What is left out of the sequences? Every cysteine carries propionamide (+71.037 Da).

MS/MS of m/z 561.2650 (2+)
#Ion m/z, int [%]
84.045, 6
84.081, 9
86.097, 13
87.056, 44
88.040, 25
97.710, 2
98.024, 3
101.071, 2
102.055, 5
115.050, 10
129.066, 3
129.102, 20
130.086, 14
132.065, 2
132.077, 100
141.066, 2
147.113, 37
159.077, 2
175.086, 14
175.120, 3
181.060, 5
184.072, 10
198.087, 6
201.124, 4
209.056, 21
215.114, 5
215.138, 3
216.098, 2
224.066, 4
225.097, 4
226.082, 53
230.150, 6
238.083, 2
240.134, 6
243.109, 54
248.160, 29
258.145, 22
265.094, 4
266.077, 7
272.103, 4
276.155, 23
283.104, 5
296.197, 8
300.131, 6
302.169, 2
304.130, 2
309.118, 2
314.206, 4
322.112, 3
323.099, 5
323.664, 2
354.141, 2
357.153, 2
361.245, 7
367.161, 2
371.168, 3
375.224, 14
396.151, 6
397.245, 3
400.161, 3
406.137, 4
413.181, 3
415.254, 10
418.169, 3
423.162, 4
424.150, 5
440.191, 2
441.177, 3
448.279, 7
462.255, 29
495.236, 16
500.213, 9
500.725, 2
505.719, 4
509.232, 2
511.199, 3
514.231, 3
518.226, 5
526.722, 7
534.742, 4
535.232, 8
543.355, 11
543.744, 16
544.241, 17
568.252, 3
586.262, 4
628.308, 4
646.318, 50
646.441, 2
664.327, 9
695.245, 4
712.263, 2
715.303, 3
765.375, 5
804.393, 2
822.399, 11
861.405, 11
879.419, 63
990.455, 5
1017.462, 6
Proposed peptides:
- NQGGTW[Oxidation]SVEK | probable, 90%
Modifications: oxidation on W6
Measured neutral mass: 1120.515 Da
Order not shown by the fragments: N1-Q2
Labelled peaks: 879.419 y8, 243.109 b2, 226.082 b2-NH3, 646.318 y5-H2O, 87.056 a1, 147.113 y1, 462.255 y4, 276.155 y2, 258.145 y2-H2O, 129.102 y1-H2O, 495.236 y9-H2O 2+, 130.086 y1-NH3, 375.224 y3, 822.399 y7, 861.405 y8-H2O, 115.050 int. GG, 664.327 y5, 84.081 immonium K-NH3, 300.131 b3, 84.045 immonium E-H2O, 198.087 int. GGT-H2O, 283.104 b3-NH3, 765.375 y6, 518.226 int. W[Oxidation]SVE, 990.455 y9-NH3, 215.114 a2, 102.055 immonium E, 225.097 b2-H2O, 441.177 b5-NH3, 418.169 int. GGTW[Oxidation], 323.664 y5-H2O 2+, 304.130 int. TW[Oxidation], 101.071 immonium Q, 216.098 int. GGT, 141.066 int. GT-H2O, 440.191 b5-H2O, 804.393 y7-H2O, 357.153 b4, 159.077 int. GT

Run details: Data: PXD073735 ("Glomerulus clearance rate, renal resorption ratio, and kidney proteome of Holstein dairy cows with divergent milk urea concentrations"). The sample comes from Bos taurus. The sample: strain: German Holstein; material: kidney cortex and medulla; medium: total mixed ration, 15% crude protein. The proteins had been digested by trypsin. Spectra from Q Exactive HF.